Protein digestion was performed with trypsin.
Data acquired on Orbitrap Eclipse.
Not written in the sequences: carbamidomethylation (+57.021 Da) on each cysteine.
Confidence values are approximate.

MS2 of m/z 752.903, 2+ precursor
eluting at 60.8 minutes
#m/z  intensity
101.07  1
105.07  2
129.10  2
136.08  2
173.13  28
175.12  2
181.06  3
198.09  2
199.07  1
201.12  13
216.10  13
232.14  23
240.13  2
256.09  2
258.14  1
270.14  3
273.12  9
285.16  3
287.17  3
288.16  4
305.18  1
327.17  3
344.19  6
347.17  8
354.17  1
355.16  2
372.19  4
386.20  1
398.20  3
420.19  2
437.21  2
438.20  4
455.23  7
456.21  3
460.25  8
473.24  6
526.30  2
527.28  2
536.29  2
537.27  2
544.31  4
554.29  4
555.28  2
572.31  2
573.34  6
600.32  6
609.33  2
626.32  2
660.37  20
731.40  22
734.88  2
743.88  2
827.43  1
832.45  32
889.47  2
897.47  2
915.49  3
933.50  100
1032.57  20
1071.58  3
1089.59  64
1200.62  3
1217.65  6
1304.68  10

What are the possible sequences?
SLSQGVTTASIIDGR
How sure: 0.99

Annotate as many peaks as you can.
101.07  immonium Q
173.13  a(2)
175.12  y(1)
198.09  internal-SQ-H2O
201.12  b(2)
216.10  internal-SQ
232.14  y(2)
240.13  internal-GVT-H2O
258.14  internal-GVT
270.14  b(3)-H2O
273.12  internal-SQG
285.16  internal-QGV
288.16  b(3)
347.17  y(3)
372.19  internal-SQGV
386.20  internal-LSQG
398.20  b(4)-H2O
455.23  b(5)-H2O
456.21  b(5)-NH3
460.25  y(4)
473.24  b(5)
544.31  a(6)
554.29  b(6)-H2O
555.28  b(6)-NH3
572.31  b(6)
573.34  y(5)
600.32  y(12)-H2O²⁺
609.33  y(12)²⁺
660.37  y(6)
731.40  y(7)
827.43  b(9)-H2O
832.45  y(8)
915.49  y(9)-H2O
933.50  y(9)
1032.57  y(10)
1071.58  y(11)-H2O
1089.59  y(11)
1200.62  y(12)-NH3
1217.65  y(12)
1304.68  y(13)

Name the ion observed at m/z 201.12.
Ion: b(2). m/z: 201.12. Corresponds to the first 2 residues (SL), charge 1+.

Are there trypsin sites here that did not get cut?
None were missed.